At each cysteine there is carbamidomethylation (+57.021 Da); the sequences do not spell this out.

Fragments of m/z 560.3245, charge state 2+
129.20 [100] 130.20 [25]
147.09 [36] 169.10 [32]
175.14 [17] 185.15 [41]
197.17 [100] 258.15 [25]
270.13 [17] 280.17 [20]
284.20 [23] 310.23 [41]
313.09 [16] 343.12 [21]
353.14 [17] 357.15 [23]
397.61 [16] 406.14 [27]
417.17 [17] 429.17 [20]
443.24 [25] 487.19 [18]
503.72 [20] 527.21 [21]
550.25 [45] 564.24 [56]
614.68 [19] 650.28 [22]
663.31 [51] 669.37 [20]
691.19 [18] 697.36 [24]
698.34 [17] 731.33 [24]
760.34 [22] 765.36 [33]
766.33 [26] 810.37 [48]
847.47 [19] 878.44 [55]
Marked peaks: 147.09 y1 +K, 650.28 y5, 765.36 y6 +D, 878.44 y7 +L, 503.72 y8²⁺ +K, 731.33 b6, 258.15 y2-H2O
Match: LKLDFNLEK (99%)
Molecular formula: C52H86N12O15
Monoisotopic mass: 1118.6336 Da
Backbone bonds with an ion: 6 of 8
Taxon: Trichodesmium erythraeum
Neutral mass: 1118.634 Da
Stretches of unproven order: F5-N6, L7-E8

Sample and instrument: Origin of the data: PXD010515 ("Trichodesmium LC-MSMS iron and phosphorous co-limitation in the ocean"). The sample is from Trichodesmium erythraeum IMS101. The sample: strain: IMS101. Proteolysis: trypsin. Instrument = Orbitrap Fusion. Fragment tolerance: 0.5 m/z.